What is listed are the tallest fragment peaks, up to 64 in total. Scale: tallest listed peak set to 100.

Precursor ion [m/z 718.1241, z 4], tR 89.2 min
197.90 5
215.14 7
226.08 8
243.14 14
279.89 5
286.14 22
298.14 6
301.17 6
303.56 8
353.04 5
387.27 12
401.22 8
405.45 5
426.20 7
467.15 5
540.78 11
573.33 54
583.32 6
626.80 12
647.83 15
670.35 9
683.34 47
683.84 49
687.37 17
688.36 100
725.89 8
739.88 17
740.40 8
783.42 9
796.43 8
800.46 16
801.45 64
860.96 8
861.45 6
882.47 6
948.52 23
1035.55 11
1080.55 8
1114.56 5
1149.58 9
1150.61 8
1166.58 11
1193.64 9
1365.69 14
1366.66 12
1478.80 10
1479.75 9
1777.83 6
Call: LGDPAEYAHLVQAIIENSFLN(deam)GEVIR, probability 0.98
Modifications: deamidation on N21
Chemical formula: C129H201N33O41
Calculated mass: 2868.4658 Da
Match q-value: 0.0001
Order not fixed by the main ion series: L1-D3, P4-V11, G22-E23, V24-R26
Peak identities:
| m/z | ion |
|---|---|
| 215.14 | int(IE-CO) |
| 243.14 | int(IE) |
| 286.14 | b3 |
| 387.27 | y3 |
| 401.22 | y7++ |
| 573.33 | y5 |
| 647.83 | b12++ |
| 670.35 | y6-H2O |
| 683.34 | b13++ |
| 683.84 | b13++ iso1 |
| 688.36 | y6 |
| 739.88 | b14++ |
| 796.43 | b15++ |
| 801.45 | y7 |
| 860.96 | b16++ |
| 948.52 | y8 |
| 1035.55 | y9 |
| 1149.58 | y10 |
| 1166.58 | b11 |
| 1365.69 | b13 |

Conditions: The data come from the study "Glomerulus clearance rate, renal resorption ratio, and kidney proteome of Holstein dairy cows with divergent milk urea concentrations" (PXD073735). The sample comes from Bos taurus. Experimental condition: strain: German Holstein; material: kidney cortex and medulla; medium: total mixed ration, 15% crude protein. The peptides come from proteins digested with trypsin. Instrument | Q Exactive HF.